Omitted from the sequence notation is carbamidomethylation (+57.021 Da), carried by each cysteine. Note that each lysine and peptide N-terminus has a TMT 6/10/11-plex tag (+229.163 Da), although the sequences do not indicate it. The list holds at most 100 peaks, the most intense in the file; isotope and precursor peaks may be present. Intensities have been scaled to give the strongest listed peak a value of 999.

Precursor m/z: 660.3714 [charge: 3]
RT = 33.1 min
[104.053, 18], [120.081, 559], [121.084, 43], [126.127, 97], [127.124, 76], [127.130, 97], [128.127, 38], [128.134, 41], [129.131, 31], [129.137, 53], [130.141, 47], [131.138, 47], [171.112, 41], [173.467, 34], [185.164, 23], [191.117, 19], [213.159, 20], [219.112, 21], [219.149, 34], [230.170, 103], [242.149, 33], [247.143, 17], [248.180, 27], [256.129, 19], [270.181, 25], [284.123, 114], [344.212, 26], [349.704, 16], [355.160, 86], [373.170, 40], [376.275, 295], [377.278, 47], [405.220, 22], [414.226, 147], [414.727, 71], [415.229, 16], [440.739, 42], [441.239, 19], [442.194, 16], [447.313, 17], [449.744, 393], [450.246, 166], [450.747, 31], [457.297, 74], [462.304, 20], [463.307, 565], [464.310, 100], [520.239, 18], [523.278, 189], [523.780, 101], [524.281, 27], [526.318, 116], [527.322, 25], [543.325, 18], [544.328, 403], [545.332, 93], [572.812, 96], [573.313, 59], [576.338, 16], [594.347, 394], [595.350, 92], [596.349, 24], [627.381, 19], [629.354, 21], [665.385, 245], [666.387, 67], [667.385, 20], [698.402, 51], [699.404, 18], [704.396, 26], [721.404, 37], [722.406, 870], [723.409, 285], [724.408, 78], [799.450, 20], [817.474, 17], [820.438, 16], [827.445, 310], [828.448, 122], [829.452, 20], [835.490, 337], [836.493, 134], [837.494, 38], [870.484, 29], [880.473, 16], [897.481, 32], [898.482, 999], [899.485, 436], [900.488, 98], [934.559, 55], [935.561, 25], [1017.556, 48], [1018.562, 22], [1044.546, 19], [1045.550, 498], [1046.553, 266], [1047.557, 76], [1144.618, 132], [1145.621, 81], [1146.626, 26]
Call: NLSPGEAFVLGAMSK
Confidence in the match: confident, 99%
PTMs: only the fixed ones
Elemental formula: C83[13C]8H149N19[15N]2O25S
Monoisotopic mass: 1978.0963 Da
Bonds covered: 13 of 14
Explained peaks:
104.053  imm(M)
120.081  imm(F)
121.084  imm(F) isotope
126.127  reporter
127.124  reporter
127.130  reporter
128.127  reporter
128.134  reporter
129.131  reporter
129.137  reporter
130.141  reporter
131.138  reporter
171.112  internal LG
185.164  internal VL-CO
191.117  internal AF-CO
213.159  internal VL
219.112  internal AF
219.149  internal FV-CO
230.170  whole tag
242.149  internal LGA
247.143  internal FV
270.181  internal VLG
284.123  internal PGE
344.212  b1
355.160  internal PGEA
376.275  y1
377.278  y1 isotope
457.297  b2
463.307  y2
464.310  y2 isotope
526.318  b3-H2O
527.322  b3-H2O isotope
544.328  b3
545.332  b3 isotope
576.338  y3-H2O
594.347  y3
595.350  y3 isotope
596.349  y3 2nd isotope
665.385  y4
666.387  y4 isotope
667.385  y4 2nd isotope
698.402  b5
699.404  b5 isotope
704.396  y5-H2O
722.406  y5
723.409  y5 isotope
724.408  y5 2nd isotope
799.450  a6
817.474  y6-H2O
827.445  b6
828.448  b6 isotope
829.452  b6 2nd isotope
835.490  y6
836.493  y6 isotope
837.494  y6 2nd isotope
870.484  a7
880.473  b7-H2O
898.482  b7
899.485  b7 isotope
900.488  b7 2nd isotope
934.559  y7
935.561  y7 isotope
1017.556  a8
1018.562  a8 isotope
1045.550  b8
1046.553  b8 isotope
1047.557  b8 2nd isotope
1144.618  b9
1145.621  b9 isotope
1146.626  b9 2nd isotope

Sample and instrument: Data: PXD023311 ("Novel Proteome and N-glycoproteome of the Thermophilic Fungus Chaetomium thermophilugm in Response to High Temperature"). Sampled organism(s): Thermochaetoides thermophila. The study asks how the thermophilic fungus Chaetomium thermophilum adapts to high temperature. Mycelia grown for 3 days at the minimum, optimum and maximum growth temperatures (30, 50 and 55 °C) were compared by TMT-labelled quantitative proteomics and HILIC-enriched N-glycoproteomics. Experimental condition: strain: CGMCC 3.17990; material: mycelium; medium: CCM medium; time: 3 days growth; temperature: 30, 50 and 55 °C mixed in one TMT set; fraction: 17. Proteins were cut into peptides with trypsin. Measured on Q Exactive Plus (HCD).